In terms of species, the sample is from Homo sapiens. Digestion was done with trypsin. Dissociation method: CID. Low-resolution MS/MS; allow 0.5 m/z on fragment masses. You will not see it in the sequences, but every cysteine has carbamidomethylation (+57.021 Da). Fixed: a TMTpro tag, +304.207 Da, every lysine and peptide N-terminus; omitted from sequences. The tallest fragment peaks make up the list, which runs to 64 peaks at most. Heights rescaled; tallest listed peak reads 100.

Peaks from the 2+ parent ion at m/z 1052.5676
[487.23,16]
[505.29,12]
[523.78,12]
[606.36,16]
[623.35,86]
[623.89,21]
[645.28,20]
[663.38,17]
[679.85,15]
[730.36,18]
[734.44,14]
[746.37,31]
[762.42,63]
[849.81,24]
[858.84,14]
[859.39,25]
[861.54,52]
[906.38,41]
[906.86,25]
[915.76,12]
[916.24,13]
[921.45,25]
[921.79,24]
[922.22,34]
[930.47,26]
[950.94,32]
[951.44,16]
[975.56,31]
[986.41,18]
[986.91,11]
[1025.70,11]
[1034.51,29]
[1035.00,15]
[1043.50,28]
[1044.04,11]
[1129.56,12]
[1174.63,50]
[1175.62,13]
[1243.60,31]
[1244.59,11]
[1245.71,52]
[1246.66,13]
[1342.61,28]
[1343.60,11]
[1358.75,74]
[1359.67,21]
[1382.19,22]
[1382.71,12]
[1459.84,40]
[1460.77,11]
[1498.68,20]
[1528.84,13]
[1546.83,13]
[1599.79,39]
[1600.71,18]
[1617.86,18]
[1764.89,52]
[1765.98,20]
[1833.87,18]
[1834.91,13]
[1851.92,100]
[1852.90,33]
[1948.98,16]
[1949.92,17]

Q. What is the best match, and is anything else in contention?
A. SLTGVVNAQALTSAFSPH
ID confidence: 99%

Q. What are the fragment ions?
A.
| m/z | ion |
|---|---|
| 487.23 | y4 |
| 645.28 | y6 |
| 746.37 | y7 |
| 859.39 | y8 |
| 930.47 | y9 |
| 1129.56 | y11 |
| 1243.60 | y12 |
| 1342.61 | y13 |
| 1498.68 | y15 |
| 1599.79 | y16 |
| 505.29 | b2 |
| 606.36 | b3 |
| 663.38 | b4 |
| 762.42 | b5 |
| 861.54 | b6 |
| 975.56 | b7 |
| 1174.63 | b9 |
| 1245.71 | b10 |
| 1358.75 | b11 |
| 1459.84 | b12 |
| 1546.83 | b13 |
| 1617.86 | b14 |
| 1764.89 | b15 |
| 1851.92 | b16 |
| 1948.98 | b17 |
| 1528.84 | b13-H2O |
| 734.44 | a5 |
| 1043.50 | parent-H2O++ |
| 1175.62 | b9 13C |
| 1244.59 | y12 13C |
| 1246.66 | b10 13C |
| 1343.60 | y13 13C |
| 1359.67 | b11 13C |
| 1460.77 | b12 13C |
| 1600.71 | y16 13C |
| 1765.98 | b15 13C |
| 1852.90 | b16 13C |
| 1949.92 | b17 13C |